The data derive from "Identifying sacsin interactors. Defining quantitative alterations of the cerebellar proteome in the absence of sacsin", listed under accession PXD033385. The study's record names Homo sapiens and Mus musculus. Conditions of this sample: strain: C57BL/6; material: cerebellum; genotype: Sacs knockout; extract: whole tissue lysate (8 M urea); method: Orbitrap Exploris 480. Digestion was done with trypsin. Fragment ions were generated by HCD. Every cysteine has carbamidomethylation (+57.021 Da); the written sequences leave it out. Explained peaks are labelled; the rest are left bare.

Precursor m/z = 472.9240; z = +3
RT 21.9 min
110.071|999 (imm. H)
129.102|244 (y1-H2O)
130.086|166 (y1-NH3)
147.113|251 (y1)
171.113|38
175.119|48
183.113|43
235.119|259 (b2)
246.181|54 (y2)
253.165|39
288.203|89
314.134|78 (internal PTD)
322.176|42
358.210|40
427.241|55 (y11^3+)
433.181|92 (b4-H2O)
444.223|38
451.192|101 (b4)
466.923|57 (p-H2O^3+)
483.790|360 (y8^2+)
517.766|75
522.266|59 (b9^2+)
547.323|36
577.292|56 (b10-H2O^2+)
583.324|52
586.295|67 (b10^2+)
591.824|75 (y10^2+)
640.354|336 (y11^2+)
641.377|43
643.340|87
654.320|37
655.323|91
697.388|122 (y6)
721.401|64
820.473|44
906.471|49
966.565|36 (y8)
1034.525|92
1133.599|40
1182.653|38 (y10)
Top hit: HPTDIRPPEQVK
Est. probability: 99%
Next best: none close
Elemental formula: C62H101N19O19
Monoisotopic mass: 1415.7521 Da
Backbone bonds with an ion: 7 of 11
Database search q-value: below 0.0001
Precursor neutral mass: 1415.750 Da
Order taken from the database: T3-D4, I5-R6, P7-E9